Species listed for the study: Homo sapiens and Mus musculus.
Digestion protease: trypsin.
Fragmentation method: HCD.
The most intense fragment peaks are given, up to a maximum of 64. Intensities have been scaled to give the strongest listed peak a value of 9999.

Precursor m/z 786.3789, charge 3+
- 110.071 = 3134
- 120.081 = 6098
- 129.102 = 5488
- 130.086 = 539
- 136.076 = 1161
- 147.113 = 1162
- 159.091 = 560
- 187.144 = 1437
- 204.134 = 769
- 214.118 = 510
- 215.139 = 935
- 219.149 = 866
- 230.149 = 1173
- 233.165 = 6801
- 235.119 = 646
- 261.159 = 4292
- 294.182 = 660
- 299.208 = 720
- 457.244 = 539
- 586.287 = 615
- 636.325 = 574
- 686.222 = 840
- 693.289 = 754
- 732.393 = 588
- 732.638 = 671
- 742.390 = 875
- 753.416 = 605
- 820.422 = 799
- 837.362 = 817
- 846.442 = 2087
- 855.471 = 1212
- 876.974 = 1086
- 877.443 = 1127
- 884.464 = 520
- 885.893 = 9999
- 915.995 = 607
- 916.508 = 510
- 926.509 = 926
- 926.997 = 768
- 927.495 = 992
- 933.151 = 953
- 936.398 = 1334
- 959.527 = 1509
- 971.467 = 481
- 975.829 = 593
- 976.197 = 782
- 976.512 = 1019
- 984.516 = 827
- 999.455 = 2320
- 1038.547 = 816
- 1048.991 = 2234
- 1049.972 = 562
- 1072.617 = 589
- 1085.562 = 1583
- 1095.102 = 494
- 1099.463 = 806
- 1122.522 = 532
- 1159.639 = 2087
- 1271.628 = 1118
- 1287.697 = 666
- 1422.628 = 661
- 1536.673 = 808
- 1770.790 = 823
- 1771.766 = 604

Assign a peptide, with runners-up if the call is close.
1. IFVGGIPHNC[Trioxidation]GETELREYFK, very likely, 90%

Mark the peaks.
immonium H at 110.071, immonium F at 120.081, y1-18 at 129.102, y1-17 at 130.086, immonium Y at 136.076, y1 at 147.113, internal-VGG at 214.118, a2 at 233.165, internal-PH at 235.119, b2 at 261.159, y2 at 294.182, y3 at 457.244, y4 at 586.287, y10^2 at 636.325, internal-PHNC[Trioxidation]GE at 686.222, y5 at 742.390, y13^2 at 837.362, y6 at 855.471, y14^2 at 885.893, y7 at 984.516, y17^2 at 999.455, y18^2 at 1048.991, y8 at 1085.562, y19^2 at 1122.522, y10 at 1271.628, y11 at 1422.628, y12 at 1536.673, y14 at 1770.790

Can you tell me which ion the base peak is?
The ion observed at m/z 885.893 is y14^2. It represents the last 14 residues (PHNCGETELREYFK), charge 2+.

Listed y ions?
y1, y2, y3, y4, y5, y6, y7, y8, y10, y11, y12, y13, y14, y17, y18 and y19.

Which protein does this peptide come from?
DAZ-associated protein 1 (DAZAP1, Q96EP5, Homo sapiens), residues 115 to 134 (not unique: other genes encoding it, 1).

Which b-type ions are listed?
b2.